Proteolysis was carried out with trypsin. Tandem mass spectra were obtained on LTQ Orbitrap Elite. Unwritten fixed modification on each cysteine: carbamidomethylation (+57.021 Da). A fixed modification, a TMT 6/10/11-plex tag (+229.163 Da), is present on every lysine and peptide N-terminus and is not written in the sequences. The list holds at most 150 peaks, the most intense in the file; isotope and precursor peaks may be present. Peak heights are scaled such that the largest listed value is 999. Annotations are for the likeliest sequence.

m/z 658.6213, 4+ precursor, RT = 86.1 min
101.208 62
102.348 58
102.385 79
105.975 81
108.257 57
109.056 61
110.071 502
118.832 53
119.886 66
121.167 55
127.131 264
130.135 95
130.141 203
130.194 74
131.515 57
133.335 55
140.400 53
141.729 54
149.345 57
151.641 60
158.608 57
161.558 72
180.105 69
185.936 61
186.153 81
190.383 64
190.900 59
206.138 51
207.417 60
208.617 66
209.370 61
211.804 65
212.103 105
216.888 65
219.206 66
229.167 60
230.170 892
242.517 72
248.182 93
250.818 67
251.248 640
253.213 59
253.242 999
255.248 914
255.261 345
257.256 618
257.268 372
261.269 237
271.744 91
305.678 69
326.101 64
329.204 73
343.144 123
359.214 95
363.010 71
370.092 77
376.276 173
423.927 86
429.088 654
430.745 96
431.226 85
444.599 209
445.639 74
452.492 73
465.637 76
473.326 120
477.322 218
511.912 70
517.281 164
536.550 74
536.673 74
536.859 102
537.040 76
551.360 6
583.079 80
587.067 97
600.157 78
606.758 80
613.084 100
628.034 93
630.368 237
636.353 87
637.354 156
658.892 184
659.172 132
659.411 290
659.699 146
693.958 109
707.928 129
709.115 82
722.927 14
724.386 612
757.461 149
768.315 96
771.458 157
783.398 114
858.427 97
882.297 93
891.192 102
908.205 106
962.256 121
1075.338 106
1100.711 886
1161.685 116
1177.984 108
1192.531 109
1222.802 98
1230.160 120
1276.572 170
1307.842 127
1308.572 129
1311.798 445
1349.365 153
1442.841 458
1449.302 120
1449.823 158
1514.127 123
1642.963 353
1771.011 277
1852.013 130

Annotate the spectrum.
376.276: y1 +K
477.322: y2 +T
637.354: y3 +C
724.386: y4 +S
431.226: y5^2 +H
359.214: b1 +E
517.281: b3 +GT
630.368: b4 +L
1100.711: b6 +LK
1311.798: b8 +PN
1442.841: b9 +M
771.458: b10^2 +V
1642.963: b11 +T
1771.011: b13 +AG
343.144: int. PNM
110.071: immonium H
230.170: intact tag
127.131: reporter ion
130.135: reporter ion
130.141: reporter ion

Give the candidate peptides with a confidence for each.
EGTLLKPNMVTAGHSCTK 0.99

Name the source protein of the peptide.
Fructose-bisphosphate aldolase (A0A3Q2EIU3), residues 226 to 243 (other genes whose proteins hold it: 1).